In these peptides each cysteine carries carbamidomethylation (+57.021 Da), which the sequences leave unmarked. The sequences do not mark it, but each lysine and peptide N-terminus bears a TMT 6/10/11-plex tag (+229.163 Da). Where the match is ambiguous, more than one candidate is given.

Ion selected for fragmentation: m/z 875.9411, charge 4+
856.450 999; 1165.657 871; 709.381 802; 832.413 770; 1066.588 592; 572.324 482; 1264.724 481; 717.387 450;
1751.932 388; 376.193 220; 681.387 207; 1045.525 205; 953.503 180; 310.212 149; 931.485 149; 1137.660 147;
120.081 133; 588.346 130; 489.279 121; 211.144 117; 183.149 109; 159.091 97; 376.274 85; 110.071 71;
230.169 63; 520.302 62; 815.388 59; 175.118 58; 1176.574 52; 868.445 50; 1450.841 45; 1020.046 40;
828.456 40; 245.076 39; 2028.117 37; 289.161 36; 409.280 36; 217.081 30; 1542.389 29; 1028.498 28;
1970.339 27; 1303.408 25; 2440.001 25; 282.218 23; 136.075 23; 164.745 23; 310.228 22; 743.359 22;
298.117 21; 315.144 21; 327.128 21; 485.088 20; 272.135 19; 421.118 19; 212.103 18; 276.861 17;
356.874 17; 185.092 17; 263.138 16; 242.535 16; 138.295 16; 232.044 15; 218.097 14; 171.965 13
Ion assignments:
110.071 imm. H
120.081 imm. F
159.091 imm. W
175.118 y(1)
183.149 int(PL-CO)
211.144 int(PL)
217.081 int(N[Deamidated]E-CO)
230.169 whole tag
245.076 int(N[Deamidated]E)
272.135 y(2)-NH3
289.161 y(2)
310.212 int(PLV)
315.144 int(WQ)
376.193 y(3)
409.280 int(PLVV)
489.279 y(4)
572.324 b(3)
588.346 y(5)
681.387 a(4)
709.381 b(4)
717.387 y(6)
815.388 y(7)-NH3
828.456 a(5)
832.413 y(7)
856.450 b(5)
931.485 y(8)
953.503 b(6)
1028.498 y(9)-NH3
1045.525 y(9)
1066.588 b(7)
1137.660 a(8)
1165.657 b(8)
1176.574 y(10)
1264.724 b(9)
Candidate: LNDHFPLVVWQTGSGTQTNMNVN[Deamidated]EVISNR, probability 99%
Precursor mass error: -0.1 ppm
Share of listed intensity explained: 87%
Bonds covered: 17 of 28
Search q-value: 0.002
Observed mass: 3499.735 Da

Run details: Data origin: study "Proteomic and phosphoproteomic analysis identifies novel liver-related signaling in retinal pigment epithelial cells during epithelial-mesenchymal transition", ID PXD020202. The sample was prepared from Homo sapiens. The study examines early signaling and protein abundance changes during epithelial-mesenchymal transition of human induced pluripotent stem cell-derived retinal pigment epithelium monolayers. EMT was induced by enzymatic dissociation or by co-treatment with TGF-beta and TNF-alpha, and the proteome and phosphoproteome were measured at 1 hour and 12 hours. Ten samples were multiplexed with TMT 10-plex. Enzyme: trypsin. Source instrument: Q Exactive. These are deconvoluted peaks, so an ion of higher charge, the precursor included, can appear at its 1+ m/z.